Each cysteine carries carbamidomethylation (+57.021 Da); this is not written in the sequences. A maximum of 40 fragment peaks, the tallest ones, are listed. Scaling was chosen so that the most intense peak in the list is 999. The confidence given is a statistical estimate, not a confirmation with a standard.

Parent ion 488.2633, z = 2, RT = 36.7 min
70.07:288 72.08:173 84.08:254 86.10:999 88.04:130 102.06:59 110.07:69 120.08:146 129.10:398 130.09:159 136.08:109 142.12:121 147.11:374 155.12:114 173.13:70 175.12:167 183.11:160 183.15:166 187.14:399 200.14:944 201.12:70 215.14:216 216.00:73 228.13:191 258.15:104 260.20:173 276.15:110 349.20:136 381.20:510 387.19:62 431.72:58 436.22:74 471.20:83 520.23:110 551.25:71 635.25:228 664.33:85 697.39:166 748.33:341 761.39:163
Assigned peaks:
y1+ +K: 147.11
y4+ +M[Oxidation]AA: 436.22
y5+ +D: 551.25
y6+ +L: 664.33
y7+ +P: 761.39
y7++: 381.20
y8++ +T: 431.72
b2+ +IT: 215.14
y1-H2O+: 129.10
y1-NH3+: 130.09
y2-H2O+: 200.14
y2-NH3+: 201.12
y7-CH4SO+: 697.39
y7-CH4SO++: 349.20
a2+: 187.14
immonium P: 70.07
immonium K-NH3: 84.08
immonium L/I: 86.10
immonium D: 88.04
Possible identities:
1. ITPLDM[Oxidation]AAK, 0.99
Molecular formula: C42H74N10O14S | Calculated mass: 974.5107 Da | Organism: Ectocarpus siliculosus

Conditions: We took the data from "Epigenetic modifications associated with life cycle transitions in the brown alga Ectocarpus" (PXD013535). Species of origin: Ectocarpus siliculosus. Conditions of this sample: strain: Ec32; material: histones from isolated nuclei; extract: acid-extracted histones, SDS-PAGE gel band, protease digest. Peptides were produced with trypsin as the protease. The spectra come from Q Exactive HF-X, and fragmentation was by HCD.